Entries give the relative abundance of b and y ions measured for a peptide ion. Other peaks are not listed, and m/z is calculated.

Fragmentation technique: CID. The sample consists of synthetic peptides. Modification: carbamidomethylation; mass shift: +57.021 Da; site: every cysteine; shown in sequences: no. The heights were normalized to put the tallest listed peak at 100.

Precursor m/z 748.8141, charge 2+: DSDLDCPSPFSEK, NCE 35
276.155	3	y2
318.093	15	b3
363.187	15	y3
431.177	12	b4
476.216	3	y8++
510.256	3	y4
533.729	2	y9++
546.204	31	b5
590.271	7	y10++
607.309	32	y5
647.785	18	y11++
691.301	2	y12++
694.341	6	y6
706.235	56	b6
791.393	100	y7
803.288	3	b7
890.320	18	b8
951.424	68	y8
1066.451	58	y9
1134.441	16	b10
1179.535	6	y10
1221.473	6	b11
1294.562	2	y11
1350.515	8	b12

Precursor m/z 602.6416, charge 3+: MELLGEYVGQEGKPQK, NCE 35
261.090	12	b2
374.174	10	b3
487.258	4	b4
567.301	2	y10++
631.822	1	y11++
660.333	28	y12++
716.875	34	y13++
717.850	3	b13++
773.417	100	y14++
837.938	31	y15++

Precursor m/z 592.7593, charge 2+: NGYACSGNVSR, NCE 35
175.119	2	y1
262.151	12	y2
335.135	49	b3
361.219	6	y3
390.177	4	y7++
406.172	17	b4
425.695	4	y8++
475.262	9	y4
507.227	9	y9++
532.284	16	y5
535.738	11	y10++
566.203	7	b5
619.316	30	y6
653.235	3	b6
710.256	1	b7
779.346	58	y7
824.299	1	b8
850.384	100	y8
923.368	10	b9
1010.400	2	b10
1013.447	6	y9

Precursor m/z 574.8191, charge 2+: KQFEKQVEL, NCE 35
257.161	11	b2
261.145	10	y2
331.187	2	b5++
360.213	7	y3
395.216	13	b6++
404.229	17	b3
444.751	30	b7++
488.271	8	y4
509.272	100	b8++
510.772	6	y8++
533.272	39	b4
616.366	24	y5
661.367	32	b5
745.409	16	y6
789.425	22	b6
888.494	71	b7
892.477	71	y7
1017.536	4	b8
1020.536	49	y8

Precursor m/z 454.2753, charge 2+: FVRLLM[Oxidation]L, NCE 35
132.102	1	y1
247.144	6	b2
279.137	21	y2
388.728	100	b6++
392.221	5	y3
403.245	7	b3
505.305	4	y4
516.329	5	b4
629.413	31	b5
661.407	23	y5
760.475	1	y6
776.449	16	b6

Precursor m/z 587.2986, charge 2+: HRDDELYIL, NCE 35
245.186	7	y2
383.678	5	b6++
408.249	2	y3
465.209	71	b7++
521.333	100	y4
524.221	3	b4
653.264	2	b5
766.348	8	b6
929.411	28	b7
1042.495	2	b8

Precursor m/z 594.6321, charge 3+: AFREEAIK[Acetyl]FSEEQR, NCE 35
175.119	2	y1
303.178	10	y2
324.651	5	y5++
352.672	2	b6++
375.214	2	b3
398.185	18	y6++
409.214	9	b7++
432.220	20	y3
483.238	39	y7++
494.267	91	b8++
504.257	2	b4
539.780	13	y8++
561.263	19	y4
567.801	70	b9++
575.299	2	y9++
611.317	11	b10++
633.299	3	b5
648.295	63	y5
675.838	11	b11++
704.336	19	b6
740.359	9	b12++
782.392	2	y12++
795.363	100	y6
804.389	21	b13++
817.420	27	b7
965.469	13	y7
987.526	21	b8
1134.594	3	b9

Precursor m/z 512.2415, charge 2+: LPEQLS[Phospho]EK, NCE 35
147.113	2	y1
211.144	11	b2
276.155	9	y2
340.187	5	b3
342.652	1	y5++
407.173	100	y6++
443.154	15	y3
455.700	66	y7++
468.245	18	b4
556.238	5	y4
581.329	13	b5
748.328	2	b6
813.339	13	y6
877.370	6	b7
910.392	8	y7

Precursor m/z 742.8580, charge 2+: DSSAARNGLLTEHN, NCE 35
270.120	7	y2
399.162	4	y3
493.257	2	b10++
500.210	11	y4
527.275	5	y9++
543.781	2	b11++
562.794	5	y10++
588.274	4	b6
598.313	2	y11++
608.302	13	b12++
613.294	13	y5
641.829	14	y12++
676.831	100	b13++
685.345	80	y13++
702.317	8	b7
726.378	15	y6
759.338	2	b8
783.400	4	y7
872.422	11	b9
897.442	5	y8
985.506	26	b10
1053.544	3	y9
1086.554	16	b11
1124.581	2	y10
1215.596	37	b12